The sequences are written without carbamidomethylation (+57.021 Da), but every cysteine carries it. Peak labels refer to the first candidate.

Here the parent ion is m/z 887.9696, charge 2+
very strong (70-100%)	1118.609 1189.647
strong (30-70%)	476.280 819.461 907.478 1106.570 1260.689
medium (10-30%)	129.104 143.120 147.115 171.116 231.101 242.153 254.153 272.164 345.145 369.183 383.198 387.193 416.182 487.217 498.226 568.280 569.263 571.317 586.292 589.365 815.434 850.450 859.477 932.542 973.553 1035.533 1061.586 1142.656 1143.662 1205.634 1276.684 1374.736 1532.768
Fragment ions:
147.12	y1
476.28	y4
589.37	y5
819.46	y7
932.54	y8
1061.59	y9
1118.61	y10
1189.65	y11
1260.69	y12
1374.74	y13
171.12	b2
272.16	b3
586.29	b6
129.10	y1-H2O
254.15	b3-H2O
383.20	b4-H2O
498.23	b5-NH3
568.28	b6-H2O
569.26	b6-NH3
143.12	a2
231.10	internal TE
345.15	internal TEN
416.18	internal ATEN
Peptide: VATENAAGEITELSLEK
How sure: almost certain, 99%
Other possibilities: n/a
Modifications: none
Calculated monoisotopic mass: 1773.8996 Da
Error: +14.1 ppm
Intensity explained: 63%
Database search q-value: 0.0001
Precursor neutral mass: 1773.925 Da
Stretches of unproven order: V1-A2, T11-E12, S14-E16

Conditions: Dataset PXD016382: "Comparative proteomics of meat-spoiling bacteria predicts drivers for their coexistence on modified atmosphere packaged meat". The sample: material: bacterial cells; medium: meat simulation medium; time: exponential growth phase. Digest: trypsin. Mass spectrometer Q Exactive HF-X, fragmentation HCD.